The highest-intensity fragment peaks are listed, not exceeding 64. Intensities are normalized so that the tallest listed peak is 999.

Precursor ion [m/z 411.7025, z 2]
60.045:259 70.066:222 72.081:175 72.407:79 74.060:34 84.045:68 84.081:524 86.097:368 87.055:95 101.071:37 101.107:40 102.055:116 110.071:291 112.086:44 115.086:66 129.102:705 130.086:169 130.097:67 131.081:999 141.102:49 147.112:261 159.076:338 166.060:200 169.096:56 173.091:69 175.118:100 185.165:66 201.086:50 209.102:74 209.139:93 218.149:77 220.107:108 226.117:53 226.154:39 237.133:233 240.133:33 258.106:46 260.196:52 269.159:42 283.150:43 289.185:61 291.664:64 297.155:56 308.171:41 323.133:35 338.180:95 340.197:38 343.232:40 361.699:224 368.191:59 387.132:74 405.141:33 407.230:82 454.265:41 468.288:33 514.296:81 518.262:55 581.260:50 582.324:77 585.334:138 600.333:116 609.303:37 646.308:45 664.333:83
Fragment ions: 147.112 y1; 260.196 y2; 407.230 y3; 664.333 y5; 368.191 y6++; 159.076 b2; 129.102 y1-H2O; 130.086 y1-NH3; 343.232 y3-CH4SO; 518.262 y4-NH3; 600.333 y5-CH4SO; 60.045 a1; 131.081 a2; 387.132 int EQM[Oxidation]-H2O; 405.141 int EQM[Oxidation]; 84.045 imm. E-H2O; 84.081 imm. K-NH3; 86.097 imm. L/I; 101.071 imm. Q; 101.107 imm. K; 102.055 imm. E
Top hit: SAEQM[Oxidation]LK
Reliability: confident
Modifications: oxidation on M5
Formula: C33H59N9O13S
Monoisotopic mass: 821.3953 Da
Intensity explained: 55%
Source protein: Probable transcriptional regulatory protein NITMOv2_0348 (NITMOv2_0348, A0A0K2G732)
Species: Nitrospira moscoviensis
Precursor neutral mass: 821.390 Da
Probable second peptide in the scan: VHAGPAAAK/2 at m/z 411.23, with 218.149 y2; 237.133 b2; 289.185 y3; 308.171 b3; 514.296 y6; 585.334 y7

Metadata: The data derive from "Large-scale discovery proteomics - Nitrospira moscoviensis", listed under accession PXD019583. This one is from Nitrospira moscoviensis. Conditions of this sample: run type: fraction series; strain: M-1; genome: NZ_CP011801.1; material: cells; medium: NOB mineral salts medium with nitrite; setting: membrane bioreactor, steady state; extract: soluble protein fraction, high pH reversed-phase fractionated; fraction: high pH fraction 2. Proteolytic enzyme: trypsin. Instrument of acquisition: Q Exactive.